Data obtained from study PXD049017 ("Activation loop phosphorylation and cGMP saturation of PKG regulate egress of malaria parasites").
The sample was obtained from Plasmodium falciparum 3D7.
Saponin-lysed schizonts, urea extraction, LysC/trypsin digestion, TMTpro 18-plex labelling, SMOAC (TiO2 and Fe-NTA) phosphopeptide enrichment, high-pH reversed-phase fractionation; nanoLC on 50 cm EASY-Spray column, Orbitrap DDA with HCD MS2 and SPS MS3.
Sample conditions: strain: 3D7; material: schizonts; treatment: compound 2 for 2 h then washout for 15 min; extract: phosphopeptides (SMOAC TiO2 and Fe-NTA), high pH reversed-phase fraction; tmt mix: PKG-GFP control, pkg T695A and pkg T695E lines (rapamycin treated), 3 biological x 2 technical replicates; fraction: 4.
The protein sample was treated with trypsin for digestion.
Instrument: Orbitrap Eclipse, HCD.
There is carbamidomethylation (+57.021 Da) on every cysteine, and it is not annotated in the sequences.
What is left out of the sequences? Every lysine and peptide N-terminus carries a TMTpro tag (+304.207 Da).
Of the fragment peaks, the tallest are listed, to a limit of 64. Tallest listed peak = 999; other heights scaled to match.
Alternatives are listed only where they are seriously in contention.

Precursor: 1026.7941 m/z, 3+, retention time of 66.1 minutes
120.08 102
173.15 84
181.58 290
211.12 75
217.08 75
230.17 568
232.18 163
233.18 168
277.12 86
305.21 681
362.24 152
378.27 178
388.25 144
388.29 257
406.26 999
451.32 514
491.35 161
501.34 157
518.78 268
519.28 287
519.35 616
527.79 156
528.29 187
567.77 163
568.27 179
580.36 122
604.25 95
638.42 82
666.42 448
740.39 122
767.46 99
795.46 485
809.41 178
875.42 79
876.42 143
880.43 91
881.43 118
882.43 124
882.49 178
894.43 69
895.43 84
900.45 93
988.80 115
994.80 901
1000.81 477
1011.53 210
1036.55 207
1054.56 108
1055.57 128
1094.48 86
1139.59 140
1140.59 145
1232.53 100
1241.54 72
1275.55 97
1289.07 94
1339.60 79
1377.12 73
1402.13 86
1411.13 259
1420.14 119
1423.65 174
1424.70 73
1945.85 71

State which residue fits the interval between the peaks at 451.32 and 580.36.
The step is 129.04; glutamate (E) has residue mass 129.04 and matches it.

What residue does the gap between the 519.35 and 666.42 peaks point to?
The gap amounts to 147.07; the matching residue is phenylalanine (F) at residue mass 147.07.

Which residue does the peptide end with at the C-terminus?
K = lysine.

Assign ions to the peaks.
120.08 [imm(F)], 217.08 [ES internal], 277.12 [FE internal], 305.21 [whole tag], 378.27 [a1], 406.26 [b1], 451.32 [y1], 491.35 [a2], 501.34 [b2-18], 518.78 [y6-98^2], 519.28 [y6-98^2 M+1], 519.35 [b2], 567.77 [y6^2], 568.27 [y6^2 M+1], 580.36 [y2], 638.42 [a3], 666.42 [b3], 740.39 [y3], 767.46 [a4], 795.46 [b4], 809.41 [y4-98], 882.49 [b5], 1011.53 [b6], 1036.55 [y6-98], 1139.59 [b7], 1140.59 [b7 M+1], 1232.53 [y7-17]

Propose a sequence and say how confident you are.
TIFESEQCEESNADARS[Phospho]CEK
Estimated confidence: 99%

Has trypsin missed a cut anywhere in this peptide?
n = 1; after R16.

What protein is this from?
Uncharacterized protein (PF3D7_0723300, Q8IBM0), residues 510 to 529.

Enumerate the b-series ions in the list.
b1, b2, b3, b4, b5, b6 and b7.